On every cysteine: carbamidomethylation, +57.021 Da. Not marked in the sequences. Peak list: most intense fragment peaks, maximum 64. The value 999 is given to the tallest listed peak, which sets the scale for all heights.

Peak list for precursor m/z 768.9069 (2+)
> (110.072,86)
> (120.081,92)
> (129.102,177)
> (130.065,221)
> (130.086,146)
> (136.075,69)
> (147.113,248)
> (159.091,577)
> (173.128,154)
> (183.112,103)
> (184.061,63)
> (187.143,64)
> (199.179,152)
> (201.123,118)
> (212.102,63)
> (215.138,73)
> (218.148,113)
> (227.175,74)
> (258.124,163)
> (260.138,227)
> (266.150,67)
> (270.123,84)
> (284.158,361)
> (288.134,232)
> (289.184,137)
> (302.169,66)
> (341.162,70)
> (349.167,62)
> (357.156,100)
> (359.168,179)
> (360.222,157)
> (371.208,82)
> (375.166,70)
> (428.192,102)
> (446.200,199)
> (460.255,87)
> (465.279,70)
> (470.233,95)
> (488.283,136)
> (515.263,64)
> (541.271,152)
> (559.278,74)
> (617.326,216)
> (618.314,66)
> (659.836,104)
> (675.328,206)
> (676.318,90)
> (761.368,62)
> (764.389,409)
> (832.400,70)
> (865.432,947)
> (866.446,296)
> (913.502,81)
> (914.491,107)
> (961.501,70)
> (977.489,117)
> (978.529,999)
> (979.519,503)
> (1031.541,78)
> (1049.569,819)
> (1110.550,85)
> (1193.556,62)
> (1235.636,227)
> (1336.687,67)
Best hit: LSTWALTFEQAAAK 0.99
Molecular formula: C71H109N17O21; Monoisotopic mass: 1535.7984 Da; Error: +0.6 ppm; Explained intensity: 74%; From protein: Pyruvate carboxylase (pyc, Q9KWU4); Position in protein: 400-413; Species: Bacillus subtilis; Measured neutral mass: 1535.799 Da; Stretches of unproven order: L1-S2
Assignments: F immonium = 120.08, y1-H2O = 129.10, y1-NH3 = 130.09, y1 = 147.11, W immonium = 159.09, a2 = 173.13, b2-H2O = 183.11, int. LT-CO = 187.14, b2 = 201.12, int. LT = 215.14, y2 = 218.15, int. WA = 258.12, int. TW-CO = 260.14, int. TW-H2O = 270.12, b3-H2O = 284.16, int. TW = 288.13, y3 = 289.18, b3 = 302.17, int. STW-H2O = 357.16, int. TWA = 359.17, y4 = 360.22, int. WAL = 371.21, int. STW = 375.17, int. STWA = 446.20, b4-H2O = 470.23, y5 = 488.28, b5-H2O = 541.27, b5 = 559.28, y6 = 617.33, y11 2+ = 618.31, y12-H2O 2+ = 659.84, y7 = 764.39, y8 = 865.43, y9-NH3 = 961.50, y9 = 978.53, y10-H2O = 1031.54, y10 = 1049.57, y11 = 1235.64, y12 = 1336.69

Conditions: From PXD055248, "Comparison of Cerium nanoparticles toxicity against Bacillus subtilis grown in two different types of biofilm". Derived from Bacillus subtilis. Digest: trypsin. These spectra were measured on Q Exactive.